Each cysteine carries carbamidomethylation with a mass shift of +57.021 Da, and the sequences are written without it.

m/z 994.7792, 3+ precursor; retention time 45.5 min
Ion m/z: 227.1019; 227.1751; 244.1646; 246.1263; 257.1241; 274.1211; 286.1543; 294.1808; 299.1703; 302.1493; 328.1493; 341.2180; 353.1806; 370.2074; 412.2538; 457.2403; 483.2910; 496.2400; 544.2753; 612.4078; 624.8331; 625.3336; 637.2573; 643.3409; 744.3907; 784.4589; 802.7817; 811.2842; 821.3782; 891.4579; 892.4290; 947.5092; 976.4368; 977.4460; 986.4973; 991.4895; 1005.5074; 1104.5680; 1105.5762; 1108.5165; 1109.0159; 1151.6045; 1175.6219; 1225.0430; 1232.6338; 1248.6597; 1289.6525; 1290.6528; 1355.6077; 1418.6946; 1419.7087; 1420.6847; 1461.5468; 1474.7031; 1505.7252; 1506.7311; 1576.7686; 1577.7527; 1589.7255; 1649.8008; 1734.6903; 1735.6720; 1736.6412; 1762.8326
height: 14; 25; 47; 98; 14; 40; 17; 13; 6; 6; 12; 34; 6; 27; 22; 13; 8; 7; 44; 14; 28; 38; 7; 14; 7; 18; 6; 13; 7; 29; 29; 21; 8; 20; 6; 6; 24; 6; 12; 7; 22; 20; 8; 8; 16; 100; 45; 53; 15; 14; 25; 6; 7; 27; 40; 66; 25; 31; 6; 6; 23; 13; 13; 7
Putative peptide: CIYNTDGPHCDQCLPGFYGDALALPK
Chance of being right: 0.90
Modifications: only the fixed ones; Molecular formula: C130H192N34O41S3; Matched intensity: 34%; Cleavages seen: 10 of 25; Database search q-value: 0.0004; Protein match: Laminin EGF-like domain-containing protein (NEZAVI_LOCUS1048, A0A9P0GXG3); Species: Nezara viridula; Measured neutral mass: 2981.316 Da; Residues the ladder does not order: C1-I2, Y3-D6, G7-Q12, G16-F17, G19-D20, A21-L24, P25-K26
Annotation:
244.16 → y2
246.13 → a2
274.12 → b2
302.15 → PGF internal
612.41 → y6
624.83 → y12^2
625.33 → y12^2 M+1
637.26 → PGFYGD internal
784.46 → y8
802.78 → b13-NH3^2
811.28 → b13^2
947.51 → y9
1108.52 → y20^2
1151.60 → y11
1248.66 → y12
1461.55 → b12
Apparently also in the isolation window: IINAASEGGANVFTVSYFK (2+, m/z 994.51): b2 227.18, y2 294.18, b3 341.22, b4 412.25, y3 457.24, b5 483.29, y4 544.28, y5 643.34, y6 744.39, y7 891.46, y9 1104.57, y11 1232.63, y12 1289.65, y13 1418.69, y14 1505.73, y15 1576.77

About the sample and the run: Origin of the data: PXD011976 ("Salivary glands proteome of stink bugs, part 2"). Sample organism: Nezara viridula. Conditions of this sample: material: salivary glands; sex and stage: mature female; extract: soluble protein extract, trypsin digest. Protein digestion was performed with trypsin. The instrument in this experiment was Q Exactive Plus.